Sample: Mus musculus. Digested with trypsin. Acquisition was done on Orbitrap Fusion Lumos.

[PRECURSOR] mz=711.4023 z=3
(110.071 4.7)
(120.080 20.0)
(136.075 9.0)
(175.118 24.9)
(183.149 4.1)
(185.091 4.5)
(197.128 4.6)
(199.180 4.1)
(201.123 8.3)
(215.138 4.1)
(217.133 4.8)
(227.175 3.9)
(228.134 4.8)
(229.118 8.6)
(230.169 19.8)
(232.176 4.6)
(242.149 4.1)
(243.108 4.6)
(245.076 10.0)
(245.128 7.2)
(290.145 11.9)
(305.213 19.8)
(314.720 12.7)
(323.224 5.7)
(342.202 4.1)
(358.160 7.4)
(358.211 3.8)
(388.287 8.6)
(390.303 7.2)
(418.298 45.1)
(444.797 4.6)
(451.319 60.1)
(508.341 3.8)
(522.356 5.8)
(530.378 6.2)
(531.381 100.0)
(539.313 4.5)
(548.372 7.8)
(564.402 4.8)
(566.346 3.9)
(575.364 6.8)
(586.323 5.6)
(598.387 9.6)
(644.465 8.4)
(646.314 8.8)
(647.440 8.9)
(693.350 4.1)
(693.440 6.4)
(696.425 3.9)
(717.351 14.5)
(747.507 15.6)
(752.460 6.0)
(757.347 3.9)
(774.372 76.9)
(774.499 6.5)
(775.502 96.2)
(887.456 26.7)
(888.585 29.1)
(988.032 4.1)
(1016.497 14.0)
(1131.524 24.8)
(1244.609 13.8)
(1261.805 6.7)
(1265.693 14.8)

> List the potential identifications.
{"[+304.2071]-IIPFILDEIGANIEDR": "99%"}

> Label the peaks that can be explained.
120.080 is immonium F | 175.118 is y1 | 199.180 is int. IL-CO | 201.123 is int. LD-CO | 217.133 is int. PF-CO | 227.175 is int. IL | 228.134 is int. NI | 229.118 is int. LD | 242.149 is int. IGA | 243.108 is int. GAN | 245.076 is int. DE | 245.128 is int. PF | 290.145 is y2 | 305.213 is intact tag | 342.202 is int. ILD | 358.160 is int. LDE | 358.211 is int. IPF | 390.303 is a1 | 418.298 is b1 | 531.381 is b2 | 586.323 is int. PFILD | 646.314 is y5 | 717.351 is y6 | 747.507 is a4 | 757.347 is y7-NH3 | 774.372 is y7 | 775.502 is b4 | 887.456 is y8 | 888.585 is b5 | 1016.497 is y9 | 1131.524 is y10 | 1244.609 is y11

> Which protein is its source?
Pyrroline-5-carboxylate reductase 1, mitochondrial (Pycr1, Q922W5), residues 74 to 89.

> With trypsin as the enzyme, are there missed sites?
None present.

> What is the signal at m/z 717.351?
That peak, m/z 717.351, is y6: the last 6 residues (ANIEDR), charge 1+.